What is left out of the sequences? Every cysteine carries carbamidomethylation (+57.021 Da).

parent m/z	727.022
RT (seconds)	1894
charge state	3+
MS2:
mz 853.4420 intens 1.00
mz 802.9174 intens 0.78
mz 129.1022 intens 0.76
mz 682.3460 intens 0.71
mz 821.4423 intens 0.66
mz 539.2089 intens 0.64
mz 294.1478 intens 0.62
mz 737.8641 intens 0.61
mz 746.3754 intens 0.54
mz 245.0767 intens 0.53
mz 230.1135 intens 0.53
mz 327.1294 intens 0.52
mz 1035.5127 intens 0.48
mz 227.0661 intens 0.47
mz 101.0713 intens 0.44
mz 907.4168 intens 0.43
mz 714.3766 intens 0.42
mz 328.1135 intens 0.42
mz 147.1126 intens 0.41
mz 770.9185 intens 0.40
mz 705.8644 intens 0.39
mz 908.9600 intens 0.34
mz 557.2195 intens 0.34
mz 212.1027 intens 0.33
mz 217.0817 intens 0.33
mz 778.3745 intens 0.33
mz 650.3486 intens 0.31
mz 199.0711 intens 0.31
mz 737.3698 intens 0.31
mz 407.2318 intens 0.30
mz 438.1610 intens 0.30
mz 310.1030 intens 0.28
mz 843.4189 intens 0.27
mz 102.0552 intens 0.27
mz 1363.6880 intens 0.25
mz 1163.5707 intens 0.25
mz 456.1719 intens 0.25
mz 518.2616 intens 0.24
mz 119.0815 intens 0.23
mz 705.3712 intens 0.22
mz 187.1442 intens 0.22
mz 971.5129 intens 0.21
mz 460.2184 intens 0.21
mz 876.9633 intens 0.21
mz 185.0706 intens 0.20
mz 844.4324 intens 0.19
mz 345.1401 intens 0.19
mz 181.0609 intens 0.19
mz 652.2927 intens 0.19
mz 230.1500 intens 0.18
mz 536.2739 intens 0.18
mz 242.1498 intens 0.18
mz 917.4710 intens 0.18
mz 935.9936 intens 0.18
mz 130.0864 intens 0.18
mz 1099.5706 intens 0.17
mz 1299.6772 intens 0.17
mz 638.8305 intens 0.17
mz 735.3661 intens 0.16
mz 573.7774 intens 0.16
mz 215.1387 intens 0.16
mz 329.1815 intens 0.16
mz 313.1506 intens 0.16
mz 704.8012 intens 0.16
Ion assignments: y1 (147.11), y2 (294.15), y3 (407.23), y4 (536.27), y6 (778.37), y7 (907.42), y8 (1035.51), y8^2+ (518.26), y9 (1163.57), y10^2+ (638.83), y11 (1363.69), y11^2+ (682.35), y12^2+ (746.38), y13^2+ (802.92), y14^2+ (853.44), y15^2+ (917.47), b2 (245.08), y1-H2O (129.10), y1-NH3 (130.09), y2-CH4SO (230.15), y6-CH4SO (714.38), y7-CH4SO (843.42), y8-CH4SO (971.51), y9-CH4SO (1099.57), y9-NH3^2+ (573.78), y11-CH4SO^2+ (650.35), y12-H2O^2+ (737.37), y12-NH3^2+ (737.86), y13-CH4SO^2+ (770.92), y14-CH4SO^2+ (821.44), y14-H2O^2+ (844.43), y15-NH3^2+ (908.96), b2-H2O (227.07), b3-H2O (328.11), b4-H2O (456.17), b5-H2O (557.22), a1 (102.06), a2 (217.08), internal-TL-CO (187.14), internal-TQ-H2O (212.10), internal-TL (215.14), internal-TQ (230.11), internal-LQ (242.15), internal-DTQ-H2O (327.13), internal-LQS (329.18), internal-DTQ (345.14), imm. Q (101.07)
Best candidate: EDTQTLQSLQKENQELM[Oxidation]K, very strong
Modified residues: oxidation on M17; Explained intensity: 81%; Backbone bonds with an ion: 15 of 17; Precursor neutral mass: 2178.044 Da; Stretches of unproven order: E1-D2, N13-Q14

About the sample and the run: The sample under study is from Homo sapiens. Experimental condition: material: right atrium biopsy; clinical group: mitral valve regurgitation; fraction: 11. Cleaved with trypsin. Which instrument and fragmentation? Q Exactive and HCD.